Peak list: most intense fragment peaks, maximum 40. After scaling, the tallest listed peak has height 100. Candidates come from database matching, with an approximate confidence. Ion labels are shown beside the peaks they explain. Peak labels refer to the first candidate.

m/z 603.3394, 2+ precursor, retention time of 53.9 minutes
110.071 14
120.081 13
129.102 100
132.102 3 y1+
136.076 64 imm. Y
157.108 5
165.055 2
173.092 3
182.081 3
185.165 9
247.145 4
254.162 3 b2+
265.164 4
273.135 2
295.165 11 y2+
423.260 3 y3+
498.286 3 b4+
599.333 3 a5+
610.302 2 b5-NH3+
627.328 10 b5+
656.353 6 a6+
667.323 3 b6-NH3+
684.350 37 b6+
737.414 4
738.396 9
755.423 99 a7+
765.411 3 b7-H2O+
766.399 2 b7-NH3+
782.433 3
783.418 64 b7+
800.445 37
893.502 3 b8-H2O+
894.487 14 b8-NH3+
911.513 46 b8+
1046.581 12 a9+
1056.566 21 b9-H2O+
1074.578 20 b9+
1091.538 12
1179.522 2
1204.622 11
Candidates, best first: {"RPMLEGVKYL": "very strong"}
Mods: none; Chemical formula: C55H92N14O14S; Error: +0.4 ppm; Explained intensity: 65%; Precursor neutral mass: 1204.664 Da

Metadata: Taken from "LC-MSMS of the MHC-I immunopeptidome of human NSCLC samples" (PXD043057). Species sampled: Homo sapiens. Sample details: material: lung tumor tissue; clinical group: non-small cell lung carcinoma; extract: MHC class I immunoprecipitation (W6/32), eluted peptides. No protease step here; the peptides were measured undigested. The mass spectrometer used for acquisition was orbitrap.